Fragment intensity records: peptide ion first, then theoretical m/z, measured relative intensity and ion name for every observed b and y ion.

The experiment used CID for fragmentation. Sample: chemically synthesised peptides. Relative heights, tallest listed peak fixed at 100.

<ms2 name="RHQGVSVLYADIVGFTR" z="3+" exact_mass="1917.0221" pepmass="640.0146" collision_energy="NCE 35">
<mzs>212.121 240.127 240.632 276.167 289.662 290.166 294.167 333.178 382.712 404.222 422.226 423.235 439.254 439.740 479.247 480.257 520.785 521.272 556.304 577.814 578.316 579.325 613.817 665.348 670.359 670.864 692.409 719.894 720.398 748.404 748.909 764.416 807.436 812.938 821.939 872.462 877.500 878.473 881.468 1040.564 1041.536 1111.601 1154.620 1226.628</mzs>
<intensities>1 1 1 7 1 1 1 1 7 1 1 19 26 26 2 54 32 32 31 3 3 33 28 2 36 29 10 100 100 43 43 6 19 1 20 9 5 15 1 1 12 1 2 1</intensities>
<label>"y3(2+)" "b4(2+)" "y4(2+)" "y2" "b5(2+)" "y5(2+)" "b2" "b6(2+)" "b7(2+)" "y7(2+)" "b3" "y3" "b8(2+)" "y8(2+)" "b4" "y4" "b9(2+)" "y9(2+)" "b10(2+)" "y10(2+)" "b5" "y5" "b11(2+)" "b6" "b12(2+)" "y12(2+)" "y6" "b13(2+)" "y13(2+)" "b14(2+)" "y14(2+)" "b7" "y7" "y15(2+)" "b15(2+)" "b16(2+)" "b8" "y8" "y16(2+)" "b9" "y9" "b10" "y10" "b11"</label>
</ms2>

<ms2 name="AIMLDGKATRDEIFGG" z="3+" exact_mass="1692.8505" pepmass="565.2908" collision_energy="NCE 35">
<mzs>185.128 280.129 316.169 365.202 393.213 397.196 429.253 447.719 451.244 483.238 522.256 529.295 544.280 547.285 575.796 586.808 601.301 633.310 637.283 651.330 689.852 707.872 729.396 755.372 781.406 793.384 800.433 809.917 811.914 894.432 901.481 965.469 1057.582 1378.696</mzs>
<intensities>3 7 2 1 1 1 2 1 1 1 2 2 4 9 3 1 1 6 1 3 11 47 1 82 100 1 1 19 1 1 1 1 1 1</intensities>
<label>"b2" "y3" "b3" "b7(2+)" "y4" "y7(2+)" "b4" "y8(2+)" "b9(2+)" "y9(2+)" "y5" "b10(2+)" "b5" "y10(2+)" "y11(2+)" "b11(2+)" "b6" "y12(2+)" "y6" "b12(2+)" "y13(2+)" "b13(2+)" "b7" "y14(2+)" "b14(2+)" "y7" "b8" "b15(2+)" "y15(2+)" "y8" "b9" "y9" "b10" "y13"</label>
</ms2>

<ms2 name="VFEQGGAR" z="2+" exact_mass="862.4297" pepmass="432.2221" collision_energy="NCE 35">
<mzs>175.119 244.632 246.156 247.144 303.178 309.154 360.199 376.187 382.688 488.258 504.245 561.267 617.300 618.288 689.325 764.369</mzs>
<intensities>4 1 3 41 6 6 29 15 15 30 10 3 100 22 2 8</intensities>
<label>"y1" "y5(2+)" "y2" "b2" "y3" "y6(2+)" "y4" "b3" "y7(2+)" "y5" "b4" "b5" "y6" "b6" "b7" "y7"</label>
</ms2>

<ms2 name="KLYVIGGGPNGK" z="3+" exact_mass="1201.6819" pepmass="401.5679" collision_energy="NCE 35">
<mzs>147.113 204.134 208.119 236.629 242.186 252.663 265.140 293.651 309.205 318.177 337.715 350.193 366.226 394.737 405.250 415.230 443.263 472.251 481.259 500.285 504.318 529.273 537.801 586.294 617.402 674.424 699.378 731.445 788.466</mzs>
<intensities>1 2 6 7 1 1 27 100 42 1 38 20 20 28 1 19 1 19 3 5 91 35 35 99 59 15 1 2 1</intensities>
<label>"y1" "y2" "y4(2+)" "y5(2+)" "b2" "b4(2+)" "y6(2+)" "y7(2+)" "b5(2+)" "y3" "b6(2+)" "y8(2+)" "b7(2+)" "b8(2+)" "b3" "y4" "b9(2+)" "y5" "y10(2+)" "b10(2+)" "b4" "y6" "y11(2+)" "y7" "b5" "b6" "y8" "b7" "b8"</label>
</ms2>

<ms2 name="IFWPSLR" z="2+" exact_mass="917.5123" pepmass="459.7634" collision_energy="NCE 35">
<mzs>175.119 236.648 261.160 288.203 329.687 375.235 403.221 447.239 472.288 544.292 631.324 658.367 744.408 805.436</mzs>
<intensities>1 1 39 1 26 1 4 27 49 1 1 100 1 4</intensities>
<label>"y1" "y4(2+)" "b2" "y2" "y5(2+)" "y3" "y6(2+)" "b3" "y4" "b4" "b5" "y5" "b6" "y6"</label>
</ms2>

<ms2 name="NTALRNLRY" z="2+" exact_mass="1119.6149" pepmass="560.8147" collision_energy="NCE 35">
<mzs>182.081 216.098 283.158 287.135 338.182 361.209 392.227 400.219 417.751 451.266 453.269 470.278 556.320 565.309 670.363 721.410 783.447 834.494 905.532 939.548</mzs>
<intensities>12 34 1 13 9 4 1 7 4 8 21 100 3 11 10 5 19 1 6 5</intensities>
<label>"y1" "b2" "y4(2+)" "b3" "y2" "y5(2+)" "b7(2+)" "b4" "y6(2+)" "y3" "y7(2+)" "b8(2+)" "b5" "y4" "b6" "y5" "b7" "y6" "y7" "b8"</label>
</ms2>

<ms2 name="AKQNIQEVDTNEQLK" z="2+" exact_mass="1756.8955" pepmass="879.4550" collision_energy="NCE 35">
<mzs>260.197 328.198 388.255 424.211 442.241 456.251 517.298 538.267 555.325 564.288 602.296 621.310 631.341 658.838 683.383 685.831 732.389 749.860 779.889 806.402 812.426 843.936 847.416 911.495 946.484 1026.521 1075.527 1127.569 1203.585 1241.612 1316.669 1370.655 1430.712 1498.713 1558.771 1611.797 1686.866</mzs>
<intensities>2 7 5 1 4 1 6 15 22 1 1 3 13 1 15 3 79 6 10 10 20 19 100 32 63 50 67 7 81 6 27 12 38 11 11 8 1</intensities>
<label>"y2" "b3" "y3" "y7(2+)" "b4" "b8(2+)" "y4" "y9(2+)" "b5" "b10(2+)" "y10(2+)" "b11(2+)" "y5" "y11(2+)" "b6" "b12(2+)" "y6" "b13(2+)" "y13(2+)" "b14(2+)" "b7" "y14(2+)" "y7" "b8" "y8" "b9" "y9" "b10" "y10" "b11" "y11" "b12" "y12" "b13" "y13" "b14" "y14"</label>
</ms2>

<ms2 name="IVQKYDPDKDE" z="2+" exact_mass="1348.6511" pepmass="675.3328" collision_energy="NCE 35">
<mzs>213.160 263.087 341.218 374.205 391.182 441.180 469.313 480.245 505.227 506.209 544.293 569.257 601.806 603.262 618.791 632.377 718.289 747.404 844.456 881.352 959.483 1009.447 1087.578 1137.506 1202.605 1236.574</mzs>
<intensities>4 3 12 1 10 1 4 1 1 2 3 11 43 96 12 8 8 100 2 18 14 14 7 9 1 1</intensities>
<label>"b2" "y2" "b3" "b6(2+)" "y3" "y7(2+)" "b4" "b8(2+)" "y8(2+)" "y4" "b9(2+)" "y9(2+)" "b10(2+)" "y5" "y10(2+)" "b5" "y6" "b6" "b7" "y7" "b8" "y8" "b9" "y9" "b10" "y10"</label>
</ms2>

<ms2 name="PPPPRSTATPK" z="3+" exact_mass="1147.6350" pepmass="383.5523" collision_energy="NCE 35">
<mzs>147.113 173.110 195.113 244.166 273.163 302.669 316.679 345.213 367.203 389.218 402.722 416.250 429.246 453.246 477.772 501.772 517.298 526.298 545.319 604.330 632.352 760.431 804.436 857.484 905.484</mzs>
<intensities>2 1 6 8 1 1 1 6 1 1 1 1 4 36 100 5 19 97 1 1 1 1 1 1 1</intensities>
<label>"y1" "y3(2+)" "b2" "y2" "b5(2+)" "y6(2+)" "b6(2+)" "y3" "b7(2+)" "b4" "b8(2+)" "y4" "y8(2+)" "b9(2+)" "y9(2+)" "b10(2+)" "y5" "y10(2+)" "b5" "y6" "b6" "y7" "b8" "y8" "b9"</label>
</ms2>

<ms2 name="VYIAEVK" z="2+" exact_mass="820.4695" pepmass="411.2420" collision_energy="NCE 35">
<mzs>147.113 246.181 263.139 280.176 361.708 375.224 376.223 446.261 447.260 559.345 576.303 675.371 722.408</mzs>
<intensities>1 7 43 1 1 2 7 15 3 100 4 1 10</intensities>
<label>"y1" "y2" "b2" "y5(2+)" "y6(2+)" "y3" "b3" "y4" "b4" "y5" "b5" "b6" "y6"</label>
</ms2>

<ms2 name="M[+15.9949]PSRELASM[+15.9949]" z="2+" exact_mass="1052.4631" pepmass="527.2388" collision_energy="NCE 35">
<mzs>166.053 245.095 253.085 309.139 324.122 332.127 401.200 405.195 437.206 444.716 453.721 488.229 566.249 617.271 722.350 730.355 801.392 809.382 888.424 906.435</mzs>
<intensities>53 9 56 1 27 1 5 9 8 37 11 10 4 15 9 55 100 22 69 7</intensities>
<label>"y1" "b2" "y2" "b5(2+)" "y3" "b3" "b7(2+)" "y7(2+)" "y4" "b8(2+)" "y8(2+)" "b4" "y5" "b5" "y6" "b6" "b7" "y7" "b8" "y8"</label>
</ms2>